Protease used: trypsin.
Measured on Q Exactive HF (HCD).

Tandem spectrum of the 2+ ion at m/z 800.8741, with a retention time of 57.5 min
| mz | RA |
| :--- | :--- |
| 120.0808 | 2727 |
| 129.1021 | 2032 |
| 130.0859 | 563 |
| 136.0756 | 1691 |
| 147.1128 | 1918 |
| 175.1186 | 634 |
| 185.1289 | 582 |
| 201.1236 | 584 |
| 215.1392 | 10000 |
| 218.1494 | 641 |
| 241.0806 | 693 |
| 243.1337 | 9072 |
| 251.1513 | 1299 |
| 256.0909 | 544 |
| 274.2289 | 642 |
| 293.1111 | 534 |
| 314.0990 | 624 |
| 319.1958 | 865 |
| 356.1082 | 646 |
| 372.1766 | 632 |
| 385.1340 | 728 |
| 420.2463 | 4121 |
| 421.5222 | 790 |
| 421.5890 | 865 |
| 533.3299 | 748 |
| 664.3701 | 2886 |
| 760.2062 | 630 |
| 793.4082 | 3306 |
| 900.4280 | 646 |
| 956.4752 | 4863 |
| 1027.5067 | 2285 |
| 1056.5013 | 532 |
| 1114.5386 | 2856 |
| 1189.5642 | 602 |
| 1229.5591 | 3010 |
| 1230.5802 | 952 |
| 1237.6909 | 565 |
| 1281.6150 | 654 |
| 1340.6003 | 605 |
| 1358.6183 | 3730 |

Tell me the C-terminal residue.
Residue: lysine (K).

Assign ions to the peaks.
  215.14 a2
  243.13 b2
  956.48 y8
  420.25 y4
  1358.62 y12
  793.41 y7
  1229.56 y11
  664.37 y6
  1114.54 y10
  1027.51 y9
  129.10 y1-H2O
  147.11 y1
  136.08 Y immonium
  319.20 y3
  533.33 y5
  218.15 y2
  372.18 b3
  1340.60 y12-H2O
  201.12 y2-NH3
  130.09 y1-NH3
  293.11 internal-YE

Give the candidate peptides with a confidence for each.
1) IEEDSAYEMLTTAK	0.99